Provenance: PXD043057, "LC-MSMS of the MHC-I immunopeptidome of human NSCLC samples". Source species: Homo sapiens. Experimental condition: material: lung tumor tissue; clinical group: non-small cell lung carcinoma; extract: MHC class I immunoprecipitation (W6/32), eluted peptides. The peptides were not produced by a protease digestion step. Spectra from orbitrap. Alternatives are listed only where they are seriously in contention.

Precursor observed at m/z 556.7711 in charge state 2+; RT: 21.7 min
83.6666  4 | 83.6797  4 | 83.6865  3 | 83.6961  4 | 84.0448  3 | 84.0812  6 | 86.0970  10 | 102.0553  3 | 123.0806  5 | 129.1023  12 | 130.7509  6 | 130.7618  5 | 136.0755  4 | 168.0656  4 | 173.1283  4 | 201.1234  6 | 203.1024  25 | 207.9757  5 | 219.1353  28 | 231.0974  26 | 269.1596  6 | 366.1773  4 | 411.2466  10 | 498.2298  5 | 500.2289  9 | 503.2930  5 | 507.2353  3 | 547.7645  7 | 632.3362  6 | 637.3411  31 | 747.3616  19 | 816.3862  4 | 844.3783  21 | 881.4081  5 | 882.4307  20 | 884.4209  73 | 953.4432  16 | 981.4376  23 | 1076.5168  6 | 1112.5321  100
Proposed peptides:
1. VEHDENRTI [99%]
Modified residues: none | Chemical formula: C45H73N15O18 | Theoretical neutral mass: 1111.5258 Da | Mass error: +1.7 ppm | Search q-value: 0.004 | Source protein: Histone-lysine N-methyltransferase 2A (KMT2A, Q03164) | Taxon: Homo sapiens | Observed mass: 1111.528 Da | Order taken from the database: N6-T8
Labelled peaks: 84.04 [E-H2O immonium], 86.10 [L/I immonium], 102.06 [E immonium], 201.12 [a2], 366.18 [b3], 498.23 [y8-H2O²⁺], 503.29 [y4], 507.24 [y8²⁺], 547.76 [parent-H2O²⁺], 632.34 [y5], 747.36 [y6], 884.42 [y7], 953.44 [a8], 981.44 [b8], 1112.53 [parent]